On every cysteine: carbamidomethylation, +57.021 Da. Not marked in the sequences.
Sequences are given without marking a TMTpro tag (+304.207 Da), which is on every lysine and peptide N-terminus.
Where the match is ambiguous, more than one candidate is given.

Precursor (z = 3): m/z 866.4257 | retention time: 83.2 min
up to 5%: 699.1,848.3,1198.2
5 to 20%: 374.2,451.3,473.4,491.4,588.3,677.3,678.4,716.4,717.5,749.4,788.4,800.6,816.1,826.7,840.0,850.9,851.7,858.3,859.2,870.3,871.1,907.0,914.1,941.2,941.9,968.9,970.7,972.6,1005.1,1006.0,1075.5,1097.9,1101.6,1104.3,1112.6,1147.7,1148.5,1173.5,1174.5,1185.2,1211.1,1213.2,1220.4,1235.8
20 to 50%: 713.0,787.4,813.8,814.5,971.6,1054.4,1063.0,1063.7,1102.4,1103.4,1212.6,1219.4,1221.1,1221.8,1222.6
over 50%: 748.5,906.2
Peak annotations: y_3 (374.2) | y_4 (473.4) | b_2 (491.4) | y_5 (588.3) | b_9(2+) (677.3) | b_10(2+) (713.0) | y_6 (716.4) | y_6+i (717.5) | b_11(2+) (748.5) | y_7 (787.4) | y_7+i (788.4) | b_12(2+) (813.8) | y_8 (858.3) | y_8+i (859.2) | b_13(2+) (870.3) | b_14(2+) (906.2) | b_15(2+) (941.9) | y_9 (971.6) | y_9+i (972.6) | b_17(2+) (1063.0) | b_7-H2O (1075.5) | y_10 or y_20-H2O(2+) (1102.4) | b_18(2+) (1112.6) | b_19(2+) (1148.5) | y_11 or b_8-NH3 (1173.5)
Top candidate: ADRDES(fo)SPYAAMLAAQDVAQR
Chance of being right: 45%
Next best: ADRDESS(fo)PYAAMLAAQDVAQR 40%
The doubt is over which residue is modified.
From protein: Small ribosomal subunit protein uS11 (Rps14, P62264); Residues: 64-84; Observed mass: 2596.255 Da

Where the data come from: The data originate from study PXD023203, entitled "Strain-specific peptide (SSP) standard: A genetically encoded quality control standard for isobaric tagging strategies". Source organism: Mus musculus. The sample: material: liver; mixed channels: liver from 8 mouse strains (129S1/SvImJ, A/J, C57BL/6J, CAST/EiJ, NOD/ShiLtJ, NZO/HlLtJ, PWK/PhJ, WSB/EiJ). Enzymatic digestion was performed using trypsin. Precursors were fragmented using CID; instrument: Orbitrap Eclipse. Fragments were measured at unit resolution, so match them within 0.5 m/z.